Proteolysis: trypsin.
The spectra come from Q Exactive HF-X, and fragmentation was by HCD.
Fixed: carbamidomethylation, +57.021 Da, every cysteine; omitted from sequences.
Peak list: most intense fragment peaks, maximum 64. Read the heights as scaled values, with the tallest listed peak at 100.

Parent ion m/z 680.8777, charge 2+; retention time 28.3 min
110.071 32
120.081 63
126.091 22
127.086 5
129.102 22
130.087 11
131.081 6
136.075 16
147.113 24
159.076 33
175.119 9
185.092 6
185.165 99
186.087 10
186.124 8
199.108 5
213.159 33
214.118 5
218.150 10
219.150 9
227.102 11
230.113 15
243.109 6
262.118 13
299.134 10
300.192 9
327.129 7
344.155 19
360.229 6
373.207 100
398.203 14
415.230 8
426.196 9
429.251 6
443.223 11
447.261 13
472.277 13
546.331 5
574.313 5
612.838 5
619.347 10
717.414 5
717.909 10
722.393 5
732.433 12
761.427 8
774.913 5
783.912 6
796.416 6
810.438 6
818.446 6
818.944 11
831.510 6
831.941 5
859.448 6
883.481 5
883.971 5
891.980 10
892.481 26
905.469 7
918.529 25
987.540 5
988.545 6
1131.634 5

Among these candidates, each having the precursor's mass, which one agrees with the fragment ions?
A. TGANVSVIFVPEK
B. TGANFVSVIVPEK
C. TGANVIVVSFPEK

A, that is, TGANVSVIFVPEK. Count of matched b and y ions: 13 for A, 8 for B and 9 for C.

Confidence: 0.99
Peak labels:
mz,ion
120.081,imm. F
129.102,y1-H2O
130.087,y1-NH3
131.081,a2
147.113,y1
159.076,b2
185.165,int. VI-CO
186.087,int. AN
186.124,int. NV-CO
199.108,int. PE-CO
213.159,int. VI
214.118,int. NV
227.102,int. PE
230.113,b3
243.109,int. GAN
300.192,int. SVI
327.129,b4-NH3
344.155,b4
360.229,int. VIF
373.207,y3
415.230,a5
426.196,b5-NH3
443.223,b5
447.261,int. SVIF
472.277,y4
619.347,y5
732.433,y6
831.510,y7
918.529,y8
988.545,b10
1131.634,y10